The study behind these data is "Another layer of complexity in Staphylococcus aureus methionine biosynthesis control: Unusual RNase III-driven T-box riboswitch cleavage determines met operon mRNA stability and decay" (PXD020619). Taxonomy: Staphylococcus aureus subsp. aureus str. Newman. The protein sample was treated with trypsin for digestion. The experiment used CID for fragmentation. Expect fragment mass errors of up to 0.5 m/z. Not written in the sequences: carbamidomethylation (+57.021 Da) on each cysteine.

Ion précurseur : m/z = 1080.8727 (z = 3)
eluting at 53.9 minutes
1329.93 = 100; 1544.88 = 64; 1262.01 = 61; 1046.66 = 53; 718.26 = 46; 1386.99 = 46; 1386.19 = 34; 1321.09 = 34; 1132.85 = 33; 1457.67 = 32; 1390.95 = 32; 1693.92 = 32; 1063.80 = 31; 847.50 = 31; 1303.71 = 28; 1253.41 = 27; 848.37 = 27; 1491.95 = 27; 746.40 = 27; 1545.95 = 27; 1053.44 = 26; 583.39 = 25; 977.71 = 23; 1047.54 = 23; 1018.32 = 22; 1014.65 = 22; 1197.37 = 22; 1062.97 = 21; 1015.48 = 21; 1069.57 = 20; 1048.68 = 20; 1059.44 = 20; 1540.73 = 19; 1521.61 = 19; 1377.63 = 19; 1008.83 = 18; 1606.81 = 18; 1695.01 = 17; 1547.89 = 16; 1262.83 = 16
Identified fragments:
- 583.39: b6
- 718.26: b14 2+ or y6
- 746.40: y13 2+
- 847.50: y7 or y15 2+
- 977.71: b9
- 1014.65: y28 3+
- 1018.32: y18 2+
- 1046.66: y9
- 1047.54: y9 isotope
- 1053.44: y19 2+
- 1132.85: y21 2+
- 1197.37: y22 2+
- 1262.01: y23 2+ or b24 2+
- 1303.71: y11
- 1329.93: y24 2+
- 1386.19: y25 2+
- 1390.95: y12
- 1457.67: y27 2+
- 1491.95: y13
- 1521.61: y28 2+
- 1547.89: b15
- 1606.81: y14
- 1693.92: y15
- 1695.01: y15 isotope
Top candidate: AQQAAIK(+8)EEASANNLSDTSQEAQEVQEAK(+8)K(+8), probability 99%
PTMs: a heavy SILAC label on K7, a heavy SILAC label on K29 and a heavy SILAC label on K30; Monoisotopic mass: 3239.5968 Da; Bond coverage: 14 of 29; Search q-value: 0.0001; Protein match: Uncharacterized protein (NWMN_1631, A0A0H3KH29); Residues whose order the peaks leave open: A1-Q2, K7-E8, A10-S11, N13-L15, Q20-E21, A22-K30